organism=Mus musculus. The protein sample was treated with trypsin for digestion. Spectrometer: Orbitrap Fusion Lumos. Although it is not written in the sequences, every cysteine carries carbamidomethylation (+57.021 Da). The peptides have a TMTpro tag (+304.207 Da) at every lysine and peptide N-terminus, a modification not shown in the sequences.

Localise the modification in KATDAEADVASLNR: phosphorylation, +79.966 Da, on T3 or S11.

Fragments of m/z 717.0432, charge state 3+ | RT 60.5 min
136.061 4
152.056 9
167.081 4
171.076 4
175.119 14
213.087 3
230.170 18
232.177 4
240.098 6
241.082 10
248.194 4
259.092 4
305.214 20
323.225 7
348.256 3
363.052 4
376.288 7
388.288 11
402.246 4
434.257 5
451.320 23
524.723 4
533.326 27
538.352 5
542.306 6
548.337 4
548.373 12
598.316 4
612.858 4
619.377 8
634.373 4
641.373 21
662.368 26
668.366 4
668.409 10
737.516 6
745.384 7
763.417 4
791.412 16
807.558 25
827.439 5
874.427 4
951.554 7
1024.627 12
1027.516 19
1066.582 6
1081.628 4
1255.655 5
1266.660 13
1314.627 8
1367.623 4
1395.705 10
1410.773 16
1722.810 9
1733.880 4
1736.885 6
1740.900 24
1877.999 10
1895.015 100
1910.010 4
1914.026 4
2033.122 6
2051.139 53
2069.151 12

The answer is S11, corresponding to KATDAEADVAS(ph)LNR. b6++ at 612.858, b4 at 1024.627 and b8 at 1410.773 can be explained by S11 but not by T3.

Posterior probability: 99%
Ions assigned: y1 = 175.119, whole tag = 305.214, y3 = 402.246, y5-H3PO4 = 542.306, b5++ = 548.337, b6++ = 612.858, y6-H3PO4 = 641.373, b1 = 737.516, y8-H3PO4 = 827.439, b4 = 1024.627, y10-H3PO4 = 1027.516, y13-H3PO4 = 1314.627, b8 = 1410.773